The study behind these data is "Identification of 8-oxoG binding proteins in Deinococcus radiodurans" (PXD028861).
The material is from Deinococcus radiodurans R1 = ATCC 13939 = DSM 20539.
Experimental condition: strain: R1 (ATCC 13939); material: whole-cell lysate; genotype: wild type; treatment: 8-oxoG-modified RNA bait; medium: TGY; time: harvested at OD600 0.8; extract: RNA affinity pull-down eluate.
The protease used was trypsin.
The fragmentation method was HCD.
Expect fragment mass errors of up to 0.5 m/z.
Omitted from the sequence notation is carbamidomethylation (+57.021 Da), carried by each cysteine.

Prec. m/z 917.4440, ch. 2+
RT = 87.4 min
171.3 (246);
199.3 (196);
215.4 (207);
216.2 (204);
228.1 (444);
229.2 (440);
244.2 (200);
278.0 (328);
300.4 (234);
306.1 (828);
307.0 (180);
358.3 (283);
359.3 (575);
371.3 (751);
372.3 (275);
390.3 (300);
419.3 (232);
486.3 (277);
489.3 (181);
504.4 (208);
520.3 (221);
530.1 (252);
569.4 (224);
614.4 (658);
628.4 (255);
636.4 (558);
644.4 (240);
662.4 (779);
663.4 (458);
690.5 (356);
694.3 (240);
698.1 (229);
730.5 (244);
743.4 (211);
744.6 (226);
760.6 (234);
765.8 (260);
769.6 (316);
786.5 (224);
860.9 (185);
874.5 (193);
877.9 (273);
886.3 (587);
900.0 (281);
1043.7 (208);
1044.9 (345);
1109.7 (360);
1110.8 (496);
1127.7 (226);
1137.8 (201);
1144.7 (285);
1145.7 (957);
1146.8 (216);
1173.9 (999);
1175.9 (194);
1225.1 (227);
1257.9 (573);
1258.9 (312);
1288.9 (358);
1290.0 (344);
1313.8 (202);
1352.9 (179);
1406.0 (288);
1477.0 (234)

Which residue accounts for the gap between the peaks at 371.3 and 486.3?
A residue mass of 115.0, that of aspartate (D), matches the observed gap of 115.0.

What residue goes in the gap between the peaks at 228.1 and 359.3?
A difference of 131.2 is observed; it matches methionine (M), residue mass 131.0.

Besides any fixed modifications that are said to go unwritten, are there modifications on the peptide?
No, there is none to report.

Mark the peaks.
y3 +PVR at 371.3, y4 +D at 486.3, y5 +Q at 614.4, y9 at 1043.7, y10 +T at 1144.7, y11 +L at 1257.9, y15^2 at 860.9, b2 +LN at 228.1, b3 +M at 359.3, b6 +AFL at 690.5, y10-NH3 at 1127.7, y11 iso1 at 1258.9

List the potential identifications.
LNMAFLTENADQDPVR - firm

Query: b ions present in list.
b2, b3 and b6.